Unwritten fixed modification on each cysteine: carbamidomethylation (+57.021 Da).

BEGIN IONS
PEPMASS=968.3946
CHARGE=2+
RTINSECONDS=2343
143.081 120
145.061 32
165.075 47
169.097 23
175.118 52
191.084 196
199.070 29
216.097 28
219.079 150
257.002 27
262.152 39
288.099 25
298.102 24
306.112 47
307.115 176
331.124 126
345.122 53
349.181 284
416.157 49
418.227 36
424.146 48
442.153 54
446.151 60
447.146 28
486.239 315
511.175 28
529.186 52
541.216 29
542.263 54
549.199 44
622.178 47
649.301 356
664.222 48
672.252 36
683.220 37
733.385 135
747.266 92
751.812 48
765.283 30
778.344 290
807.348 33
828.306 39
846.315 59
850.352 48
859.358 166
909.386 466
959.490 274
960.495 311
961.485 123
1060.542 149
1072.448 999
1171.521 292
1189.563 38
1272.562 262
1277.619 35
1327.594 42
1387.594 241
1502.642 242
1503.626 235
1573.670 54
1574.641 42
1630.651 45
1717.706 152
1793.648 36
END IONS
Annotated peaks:
* 175.118 = y1
* 262.152 = y2
* 349.181 = y3
* 486.239 = y4
* 649.301 = y5
* 778.344 = y6
* 909.386 = y7
* 1072.448 = y8
* 1171.521 = y9
* 1272.562 = y10
* 1387.594 = y11
* 751.812 = y12^2+
* 1573.670 = y13
* 1717.706 = y15
* 859.358 = y15^2+
* 219.079 = b2
* 306.112 = b3
* 549.199 = b6
* 664.222 = b7
* 850.352 = y15-H2O^2+
* 288.099 = b3-H2O
* 345.122 = b4-H2O
* 416.157 = b5-H2O
* 747.266 = b8-H2O
* 846.315 = b9-H2O
* 191.084 = a2
* 145.061 = SG internal
* 216.097 = SGA internal
* 331.124 = SGAD internal
Ranked matches: {"SMSGADDTVYMEYHSSR": "99%"}
Mods: none
Error: -1.5 ppm
Share of listed intensity explained: 64%
Cleavages seen: 15 of 16
Protein: General transcription and DNA repair factor IIH helicase/translocase subunit XPB (ERCC3, P19447)
Position in protein: 749-765
Protein's organism: Homo sapiens
Precursor neutral mass: 1934.775 Da

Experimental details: Sample species: Homo sapiens. The sample: strain: K562; treatment: none (nuclear proteome); extract: nuclear extract, FASP digest; method: label-free, SAX fractionation; fraction: SAX pH 4. For these spectra the fragmentation method was HCD.